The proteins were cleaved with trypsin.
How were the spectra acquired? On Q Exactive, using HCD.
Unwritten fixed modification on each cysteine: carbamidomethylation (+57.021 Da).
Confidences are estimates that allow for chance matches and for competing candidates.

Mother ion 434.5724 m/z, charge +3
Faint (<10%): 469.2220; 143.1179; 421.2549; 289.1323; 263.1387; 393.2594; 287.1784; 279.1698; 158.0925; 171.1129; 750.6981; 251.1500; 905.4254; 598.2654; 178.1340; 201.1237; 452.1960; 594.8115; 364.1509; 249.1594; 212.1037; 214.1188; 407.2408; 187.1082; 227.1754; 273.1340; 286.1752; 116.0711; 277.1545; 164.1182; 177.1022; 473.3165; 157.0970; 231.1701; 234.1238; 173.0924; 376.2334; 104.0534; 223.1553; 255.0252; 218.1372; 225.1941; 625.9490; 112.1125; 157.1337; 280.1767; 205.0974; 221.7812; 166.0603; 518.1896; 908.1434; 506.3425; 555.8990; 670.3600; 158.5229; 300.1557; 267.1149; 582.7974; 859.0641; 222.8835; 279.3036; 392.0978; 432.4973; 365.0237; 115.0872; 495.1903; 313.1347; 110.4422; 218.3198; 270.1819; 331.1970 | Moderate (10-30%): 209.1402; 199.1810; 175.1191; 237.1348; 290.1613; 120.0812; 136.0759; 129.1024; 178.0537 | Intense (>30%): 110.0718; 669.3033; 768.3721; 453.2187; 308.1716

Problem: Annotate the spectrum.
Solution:
| m/z | ion |
|---|---|
| 175.1191 | y1 |
| 469.2220 | y3 |
| 598.2654 | y4 |
| 669.3033 | y5 |
| 768.3721 | y6 |
| 905.4254 | y7 |
| 453.2187 | y7²⁺ |
| 594.8115 | y10²⁺ |
| 227.1754 | b2 |
| 158.0925 | y1-NH3 |
| 289.1323 | y2-NH3 |
| 452.1960 | y3-NH3 |
| 199.1810 | a2 |
| 143.1179 | internal LG-CO |
| 171.1129 | internal LG |
| 209.1402 | internal HV-CO |
| 223.1553 | internal LH-CO |
| 237.1348 | internal HV |
| 251.1500 | internal LH |
| 300.1557 | internal VAE |
| 308.1716 | internal GLH |
| 364.1509 | internal AEY |
| 407.2408 | internal GLHV |
| 421.2549 | internal LGLH |
| 495.1903 | internal AEYM |
| 104.0534 | imm(M) |
| 110.0718 | imm(H) |
| 136.0759 | imm(Y) |

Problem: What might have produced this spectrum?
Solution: ILGLHVAEYMR [very strong]

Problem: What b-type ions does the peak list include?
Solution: b2.

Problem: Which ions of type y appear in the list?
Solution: y1, y3, y4, y5, y6, y7 and y10.